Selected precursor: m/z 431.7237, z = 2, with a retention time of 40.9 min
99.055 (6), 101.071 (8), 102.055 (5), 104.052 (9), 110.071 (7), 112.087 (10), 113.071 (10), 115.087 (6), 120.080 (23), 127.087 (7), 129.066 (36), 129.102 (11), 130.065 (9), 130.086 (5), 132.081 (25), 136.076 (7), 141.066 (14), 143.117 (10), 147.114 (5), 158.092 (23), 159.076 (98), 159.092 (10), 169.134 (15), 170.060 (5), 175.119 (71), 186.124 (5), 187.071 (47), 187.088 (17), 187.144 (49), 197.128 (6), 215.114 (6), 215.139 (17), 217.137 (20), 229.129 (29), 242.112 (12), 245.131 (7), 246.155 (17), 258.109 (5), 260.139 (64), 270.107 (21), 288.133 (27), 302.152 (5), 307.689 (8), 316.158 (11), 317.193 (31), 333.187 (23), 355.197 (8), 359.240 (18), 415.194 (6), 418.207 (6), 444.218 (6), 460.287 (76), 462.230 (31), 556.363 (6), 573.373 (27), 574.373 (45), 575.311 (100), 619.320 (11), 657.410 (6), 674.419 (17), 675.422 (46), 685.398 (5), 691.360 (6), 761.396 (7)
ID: TWLETGR
Match confidence: 0.99
Elemental formula: C38H59N11O12; Calculated monoisotopic mass: 861.4345 Da; Share of listed intensity explained: 31%; Cleavages seen: 5 of 6; Protein match: Activator of Hsp90 ATPase homologue 1/2-like C-terminal domain-containing protein (Rmet_0702, Q1LQI8)
Ions assigned: 175.119: y1, 333.187: y3, 462.230: y4, 575.311: y5, 761.396: y6, 288.133: b2, 158.092: y1-NH3, 215.114: y2-NH3, 316.158: y3-NH3, 444.218: y4-H2O, 260.139: a2, 102.055: E immonium, 112.087: R-NH3 immonium, 159.092: W immonium
Likely also present: DATLTIAR (2+), giving 187.071: b2, 246.155: y2, 359.240: y3, 460.287: y4, 573.373: y5, 674.419: y6

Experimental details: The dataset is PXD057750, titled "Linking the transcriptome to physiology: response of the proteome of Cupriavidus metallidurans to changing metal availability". Biological source: Cupriavidus metallidurans CH34. Proteolysis: trypsin. The spectra come from Orbitrap Exploris 480, and fragmentation was by HCD.